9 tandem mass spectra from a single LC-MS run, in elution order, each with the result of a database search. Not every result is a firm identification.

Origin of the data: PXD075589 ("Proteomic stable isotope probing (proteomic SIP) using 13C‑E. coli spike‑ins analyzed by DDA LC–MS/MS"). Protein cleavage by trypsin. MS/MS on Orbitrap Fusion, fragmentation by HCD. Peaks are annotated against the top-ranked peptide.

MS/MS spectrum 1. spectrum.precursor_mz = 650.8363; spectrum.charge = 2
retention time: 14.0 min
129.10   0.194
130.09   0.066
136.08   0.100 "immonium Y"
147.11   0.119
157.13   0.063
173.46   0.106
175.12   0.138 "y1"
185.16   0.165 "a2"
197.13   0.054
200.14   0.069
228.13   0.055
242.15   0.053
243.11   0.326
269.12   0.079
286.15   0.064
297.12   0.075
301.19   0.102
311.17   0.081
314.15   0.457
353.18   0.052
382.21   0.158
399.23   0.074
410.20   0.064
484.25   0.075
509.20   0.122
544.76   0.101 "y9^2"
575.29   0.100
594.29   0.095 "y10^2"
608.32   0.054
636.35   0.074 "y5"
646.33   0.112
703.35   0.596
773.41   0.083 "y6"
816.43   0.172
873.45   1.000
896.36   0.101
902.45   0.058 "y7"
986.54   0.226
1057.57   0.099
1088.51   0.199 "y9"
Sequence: IVGEEHYQVAR, probability 0.99
Mods: none
Monoisotopic mass: 1299.6571 Da
Precursor error: +0.7 ppm
Precursor neutral mass: 1299.658 Da

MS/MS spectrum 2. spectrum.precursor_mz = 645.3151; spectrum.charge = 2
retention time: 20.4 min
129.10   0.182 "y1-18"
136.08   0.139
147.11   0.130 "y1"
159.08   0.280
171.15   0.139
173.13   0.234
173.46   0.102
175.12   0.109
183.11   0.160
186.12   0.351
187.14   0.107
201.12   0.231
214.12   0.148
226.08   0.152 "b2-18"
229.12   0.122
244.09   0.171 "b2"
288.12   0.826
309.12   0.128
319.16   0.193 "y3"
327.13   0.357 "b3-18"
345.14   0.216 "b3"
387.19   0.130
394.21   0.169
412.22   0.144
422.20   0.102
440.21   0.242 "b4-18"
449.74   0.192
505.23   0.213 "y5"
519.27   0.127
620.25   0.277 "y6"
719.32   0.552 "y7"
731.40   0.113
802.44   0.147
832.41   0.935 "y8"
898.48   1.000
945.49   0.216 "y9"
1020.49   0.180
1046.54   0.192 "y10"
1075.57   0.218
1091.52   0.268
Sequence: ENTIIVDGEGN[+0.9840]K, probability 0.98
Mods: deamidation on N11
Monoisotopic mass: 1288.6147 Da
Precursor error: +0.8 ppm
Precursor neutral mass: 1288.616 Da

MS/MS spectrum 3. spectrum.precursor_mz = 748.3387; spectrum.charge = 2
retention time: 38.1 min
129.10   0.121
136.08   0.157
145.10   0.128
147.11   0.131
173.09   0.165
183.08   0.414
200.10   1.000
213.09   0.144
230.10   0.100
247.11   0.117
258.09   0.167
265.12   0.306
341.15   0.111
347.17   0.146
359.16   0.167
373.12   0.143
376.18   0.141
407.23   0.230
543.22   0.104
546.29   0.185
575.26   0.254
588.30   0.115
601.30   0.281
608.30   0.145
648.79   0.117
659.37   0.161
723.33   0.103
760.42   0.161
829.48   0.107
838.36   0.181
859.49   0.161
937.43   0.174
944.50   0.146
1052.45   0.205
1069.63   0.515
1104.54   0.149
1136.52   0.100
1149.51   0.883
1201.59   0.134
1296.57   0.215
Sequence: SVTADELEC[+57.0215]VTDR picked at isotope +1, probability 0.60
Precursor neutral mass: 1494.663 Da (M+1 peak)

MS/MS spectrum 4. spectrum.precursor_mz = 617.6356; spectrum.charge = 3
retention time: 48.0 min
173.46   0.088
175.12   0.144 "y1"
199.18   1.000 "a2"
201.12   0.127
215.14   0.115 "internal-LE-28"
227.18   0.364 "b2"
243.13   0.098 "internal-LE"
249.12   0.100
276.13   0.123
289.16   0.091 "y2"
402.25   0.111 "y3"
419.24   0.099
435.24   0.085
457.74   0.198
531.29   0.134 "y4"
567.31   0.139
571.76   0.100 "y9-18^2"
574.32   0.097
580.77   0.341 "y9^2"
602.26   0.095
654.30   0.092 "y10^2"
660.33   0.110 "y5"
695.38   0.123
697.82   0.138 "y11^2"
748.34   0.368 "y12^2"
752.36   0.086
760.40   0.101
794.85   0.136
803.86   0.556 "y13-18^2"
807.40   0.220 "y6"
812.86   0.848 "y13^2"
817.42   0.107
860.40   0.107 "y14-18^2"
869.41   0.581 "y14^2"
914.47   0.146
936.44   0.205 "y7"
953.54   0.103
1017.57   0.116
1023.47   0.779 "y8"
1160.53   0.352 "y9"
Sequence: ILETSFHSEFEEINR, probability 0.99
Mods: none
Monoisotopic mass: 1849.8846 Da
Precursor error: +0.2 ppm
Precursor neutral mass: 1849.885 Da

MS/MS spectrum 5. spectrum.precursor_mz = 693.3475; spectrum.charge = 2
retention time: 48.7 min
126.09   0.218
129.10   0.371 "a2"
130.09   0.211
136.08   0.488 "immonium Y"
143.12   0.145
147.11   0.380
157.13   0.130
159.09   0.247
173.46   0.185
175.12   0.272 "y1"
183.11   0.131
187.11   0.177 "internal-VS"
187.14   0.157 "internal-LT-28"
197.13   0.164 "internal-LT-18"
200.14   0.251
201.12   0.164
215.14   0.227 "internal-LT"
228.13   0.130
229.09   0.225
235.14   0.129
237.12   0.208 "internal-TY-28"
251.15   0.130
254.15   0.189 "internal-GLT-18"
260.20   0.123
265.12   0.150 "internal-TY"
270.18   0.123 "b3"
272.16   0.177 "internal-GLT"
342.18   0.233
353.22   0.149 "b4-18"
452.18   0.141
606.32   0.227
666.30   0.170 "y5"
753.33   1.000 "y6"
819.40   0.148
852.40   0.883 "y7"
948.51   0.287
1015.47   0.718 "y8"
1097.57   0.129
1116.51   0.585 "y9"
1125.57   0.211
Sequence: VGLTYVSC[+57.0215]SPFR, probability 0.75
Precursor neutral mass: 1384.680 Da

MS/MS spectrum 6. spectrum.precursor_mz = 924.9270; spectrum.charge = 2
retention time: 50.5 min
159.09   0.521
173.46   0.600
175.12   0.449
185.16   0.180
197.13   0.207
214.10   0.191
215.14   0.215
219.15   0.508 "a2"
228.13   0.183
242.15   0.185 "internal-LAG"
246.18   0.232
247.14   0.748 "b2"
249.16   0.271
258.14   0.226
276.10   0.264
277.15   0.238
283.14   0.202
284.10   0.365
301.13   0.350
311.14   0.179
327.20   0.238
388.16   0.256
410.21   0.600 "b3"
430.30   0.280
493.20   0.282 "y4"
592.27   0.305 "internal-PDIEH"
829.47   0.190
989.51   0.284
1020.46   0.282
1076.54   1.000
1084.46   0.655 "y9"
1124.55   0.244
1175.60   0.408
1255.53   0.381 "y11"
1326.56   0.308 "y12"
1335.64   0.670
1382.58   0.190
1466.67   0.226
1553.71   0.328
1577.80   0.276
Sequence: VFYLAGNPDIEHP[+15.9949]ETM, probability 0.65 / VFYLAGNPDIEHPETM[+15.9949], probability 0.20
These differ only in where the modification sits.
Precursor neutral mass: 1847.839 Da

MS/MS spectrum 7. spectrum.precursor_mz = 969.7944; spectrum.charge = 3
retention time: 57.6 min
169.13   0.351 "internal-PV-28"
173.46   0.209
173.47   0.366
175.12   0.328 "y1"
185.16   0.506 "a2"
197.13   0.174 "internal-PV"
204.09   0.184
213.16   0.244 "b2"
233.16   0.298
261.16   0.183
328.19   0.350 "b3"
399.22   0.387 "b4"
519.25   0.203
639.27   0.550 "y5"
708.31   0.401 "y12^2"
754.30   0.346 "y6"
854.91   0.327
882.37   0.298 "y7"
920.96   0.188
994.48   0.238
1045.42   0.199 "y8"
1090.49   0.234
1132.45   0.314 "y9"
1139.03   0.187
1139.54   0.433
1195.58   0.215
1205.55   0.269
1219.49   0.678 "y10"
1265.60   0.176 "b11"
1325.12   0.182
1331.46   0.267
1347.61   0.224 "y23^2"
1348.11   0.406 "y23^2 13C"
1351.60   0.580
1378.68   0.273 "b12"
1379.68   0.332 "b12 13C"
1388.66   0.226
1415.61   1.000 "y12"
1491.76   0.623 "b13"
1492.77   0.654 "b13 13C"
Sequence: IVDAVLNNEHC[+57.0215]ILPVSSYQN[+0.9840]GEYDR picked at isotope +1, probability 0.85
Mods: carbamidomethylation on C11 and deamidation on N20
Monoisotopic mass: 2905.3552 Da
Precursor neutral mass: 2906.361 Da (M+1 peak)

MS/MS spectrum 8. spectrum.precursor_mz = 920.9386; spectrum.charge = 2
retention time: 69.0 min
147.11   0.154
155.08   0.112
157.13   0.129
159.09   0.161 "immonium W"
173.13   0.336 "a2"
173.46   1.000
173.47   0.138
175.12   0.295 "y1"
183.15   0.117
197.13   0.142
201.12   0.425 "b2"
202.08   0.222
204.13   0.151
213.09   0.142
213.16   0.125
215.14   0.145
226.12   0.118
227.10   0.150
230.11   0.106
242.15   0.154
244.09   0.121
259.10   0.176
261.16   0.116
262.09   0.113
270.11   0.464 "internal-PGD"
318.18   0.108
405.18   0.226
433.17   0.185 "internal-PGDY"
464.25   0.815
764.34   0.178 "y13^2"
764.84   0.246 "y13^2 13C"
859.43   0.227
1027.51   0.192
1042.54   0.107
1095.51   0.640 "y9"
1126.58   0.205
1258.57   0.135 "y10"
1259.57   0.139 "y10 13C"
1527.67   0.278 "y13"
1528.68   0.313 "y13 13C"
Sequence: SLLPGDYPC[+57.0215]YVTGWGR, probability 0.85
Mods: carbamidomethylation on C9
Monoisotopic mass: 1839.8614 Da
Precursor error: +0.7 ppm
Precursor neutral mass: 1839.863 Da

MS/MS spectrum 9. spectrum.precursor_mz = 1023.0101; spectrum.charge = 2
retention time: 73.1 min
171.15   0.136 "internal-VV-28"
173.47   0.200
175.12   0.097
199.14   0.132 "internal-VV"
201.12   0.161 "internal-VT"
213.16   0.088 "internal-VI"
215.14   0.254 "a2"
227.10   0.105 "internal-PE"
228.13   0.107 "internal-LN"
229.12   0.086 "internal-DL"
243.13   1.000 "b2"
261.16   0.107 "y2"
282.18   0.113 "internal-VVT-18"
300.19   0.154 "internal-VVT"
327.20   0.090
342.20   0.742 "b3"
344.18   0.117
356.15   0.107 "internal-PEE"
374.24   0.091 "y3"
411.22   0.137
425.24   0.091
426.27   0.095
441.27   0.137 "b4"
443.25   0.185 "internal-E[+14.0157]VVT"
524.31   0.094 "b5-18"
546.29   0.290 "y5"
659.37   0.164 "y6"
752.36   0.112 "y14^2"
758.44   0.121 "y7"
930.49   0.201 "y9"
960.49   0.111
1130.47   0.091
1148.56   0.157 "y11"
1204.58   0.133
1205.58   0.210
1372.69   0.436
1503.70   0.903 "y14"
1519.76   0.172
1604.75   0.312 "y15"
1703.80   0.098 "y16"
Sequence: VE[+14.0157]VVTPEESMGDVIGDLNK, probability 0.85
Mods: methylation on E2
Monoisotopic mass: 2044.0034 Da
Precursor error: +1.1 ppm
Precursor neutral mass: 2044.006 Da